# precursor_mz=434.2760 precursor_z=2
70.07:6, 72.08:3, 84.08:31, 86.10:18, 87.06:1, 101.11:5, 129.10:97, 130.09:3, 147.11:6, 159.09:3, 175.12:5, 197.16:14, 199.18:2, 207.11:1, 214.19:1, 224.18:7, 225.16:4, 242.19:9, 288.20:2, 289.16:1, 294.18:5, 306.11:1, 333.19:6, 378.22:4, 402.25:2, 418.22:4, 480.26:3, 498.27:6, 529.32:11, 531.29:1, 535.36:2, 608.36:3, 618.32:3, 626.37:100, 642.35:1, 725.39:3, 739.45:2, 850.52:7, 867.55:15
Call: KLPPVWK
Chance of being right: 99%
Molecular formula: C44H70N10O8
Monoisotopic mass: 866.5378 Da
Bonds covered: 5 of 6
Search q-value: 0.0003
Explained peaks:
- 70.07: P immonium
- 72.08: V immonium
- 84.08: K-NH3 immonium
- 86.10: L/I immonium
- 101.11: a_1+
- 129.10: y_1-H2O+
- 130.09: y_1-NH3+
- 147.11: y_1+
- 159.09: W immonium
- 214.19: a_2+
- 224.18: b_2-H2O+
- 225.16: b_2-NH3+
- 242.19: b_2+
- 294.18: PPV internal
- 333.19: y_2+
- 480.26: PPVW internal
- 529.32: y_4+
- 535.36: b_5+
- 626.37: y_5+
- 739.45: y_6+
- 867.55: precursor+

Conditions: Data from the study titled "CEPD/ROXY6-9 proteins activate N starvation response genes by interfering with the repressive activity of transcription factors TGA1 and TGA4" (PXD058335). The analysed material came from Arabidopsis thaliana. Enzyme used for proteolysis: trypsin. Spectra were acquired on Q Exactive HF. Fragment peaks have been charge-reduced to 1+ wherever their charge could be determined.